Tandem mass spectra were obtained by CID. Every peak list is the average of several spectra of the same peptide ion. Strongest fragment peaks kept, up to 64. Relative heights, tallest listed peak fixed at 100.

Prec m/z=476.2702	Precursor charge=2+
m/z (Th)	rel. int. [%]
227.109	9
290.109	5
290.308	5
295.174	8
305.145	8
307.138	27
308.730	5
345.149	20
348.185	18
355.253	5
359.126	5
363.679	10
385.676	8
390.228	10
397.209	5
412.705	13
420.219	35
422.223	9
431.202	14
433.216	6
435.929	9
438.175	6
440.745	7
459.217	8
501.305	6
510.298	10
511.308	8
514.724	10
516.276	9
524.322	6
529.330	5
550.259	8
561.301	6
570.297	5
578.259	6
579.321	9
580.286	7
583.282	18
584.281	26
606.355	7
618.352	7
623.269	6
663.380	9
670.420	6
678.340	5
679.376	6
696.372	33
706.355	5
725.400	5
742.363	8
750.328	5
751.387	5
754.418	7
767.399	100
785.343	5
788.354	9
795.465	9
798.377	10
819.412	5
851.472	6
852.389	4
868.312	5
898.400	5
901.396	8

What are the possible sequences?
AIALYLC(cam)K
Match confidence: secure, 99%
Also possible: none found

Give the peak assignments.
290.11 y2-NH3; 307.14 y2; 348.19 ALY internal; 390.23 LYL internal; 420.22 y3; 440.75 y7++; 550.26 LYLC(cam) internal; 583.28 y4; 767.40 y6

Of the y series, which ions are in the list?
y2, y3, y4, y6 and y7.

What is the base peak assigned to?
The annotation at m/z 767.399 is y6, which stands for the last 6 residues (ALYLCK), charge 1+.